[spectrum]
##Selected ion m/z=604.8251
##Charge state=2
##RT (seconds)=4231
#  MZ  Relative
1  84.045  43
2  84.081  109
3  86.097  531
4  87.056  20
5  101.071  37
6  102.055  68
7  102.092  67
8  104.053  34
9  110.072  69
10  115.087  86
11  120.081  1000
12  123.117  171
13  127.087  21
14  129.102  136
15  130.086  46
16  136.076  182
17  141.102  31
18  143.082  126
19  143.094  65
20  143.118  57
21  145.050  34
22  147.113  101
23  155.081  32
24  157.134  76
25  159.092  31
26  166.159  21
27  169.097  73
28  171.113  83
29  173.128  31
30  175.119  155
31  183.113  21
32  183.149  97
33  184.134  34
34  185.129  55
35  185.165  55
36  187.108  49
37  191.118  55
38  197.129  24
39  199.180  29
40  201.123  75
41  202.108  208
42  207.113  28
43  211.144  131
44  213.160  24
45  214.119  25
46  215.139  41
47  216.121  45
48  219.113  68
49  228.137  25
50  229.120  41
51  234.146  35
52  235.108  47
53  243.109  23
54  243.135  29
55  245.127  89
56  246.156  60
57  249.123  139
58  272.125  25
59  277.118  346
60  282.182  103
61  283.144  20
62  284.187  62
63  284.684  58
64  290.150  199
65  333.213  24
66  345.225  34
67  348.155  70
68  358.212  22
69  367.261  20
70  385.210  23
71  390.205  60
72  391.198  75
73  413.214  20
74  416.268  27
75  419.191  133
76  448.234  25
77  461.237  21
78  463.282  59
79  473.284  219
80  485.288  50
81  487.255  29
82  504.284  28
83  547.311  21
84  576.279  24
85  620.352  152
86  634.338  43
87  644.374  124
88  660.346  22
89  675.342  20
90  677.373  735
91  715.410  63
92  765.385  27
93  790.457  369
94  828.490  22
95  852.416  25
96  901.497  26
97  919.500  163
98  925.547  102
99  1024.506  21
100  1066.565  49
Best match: AAFELGFGAVAR (confident, 99%)
Modifications: none
Monoisotopic mass: 1207.6350 Da
Error: +0.6 ppm
Explained intensity: 59%
Cleavages seen: 9 of 11
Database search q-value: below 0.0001
Protein match: PPM-type phosphatase domain-containing protein (Esi_0136_0048, D7FJS4)
Measured neutral mass: 1207.636 Da
Residues the ladder does not order: G8-A9
Ions assigned:
imm. E-H2O: 84.045
imm. L/I: 86.097
imm. E: 102.055
a2: 115.087
imm. F: 120.081
b2: 143.082
int(LG-CO): 143.118
int(LG): 171.113
y1: 175.119
int(AF-CO): 191.118
int(EL-CO): 215.139
int(AF): 219.113
int(EL): 243.135
y2: 246.156
int(FE-CO): 249.123
int(FE): 277.118
b3: 290.150
y3: 345.225
int(AFE): 348.155
int(FEL): 390.205
a4: 391.198
b4: 419.191
int(AFEL): 461.237
y5: 473.284
y6: 620.352
y7-NH3: 660.346
y7: 677.373
y8: 790.457
y9-H2O: 901.497
y9: 919.500
y10: 1066.565
Further peaks fit a co-eluting peptide: VNQAYVIATSMSVDVSK (3+), giving y1 147.113, b2 214.119, y2 234.146, y3 333.213, b4 413.214, y5 547.311, b5 576.279, y6 634.338, b6 675.342, y7 765.385, y8 852.416

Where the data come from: The sample is from Ectocarpus siliculosus. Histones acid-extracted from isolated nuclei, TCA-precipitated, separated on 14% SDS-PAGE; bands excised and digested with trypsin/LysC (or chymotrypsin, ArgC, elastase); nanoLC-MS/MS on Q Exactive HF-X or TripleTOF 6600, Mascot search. Conditions of this sample: strain: Ec32; material: histones from isolated nuclei; extract: acid-extracted histones, SDS-PAGE gel band, protease digest. Digest: trypsin. These are HCD spectra acquired on Q Exactive HF-X.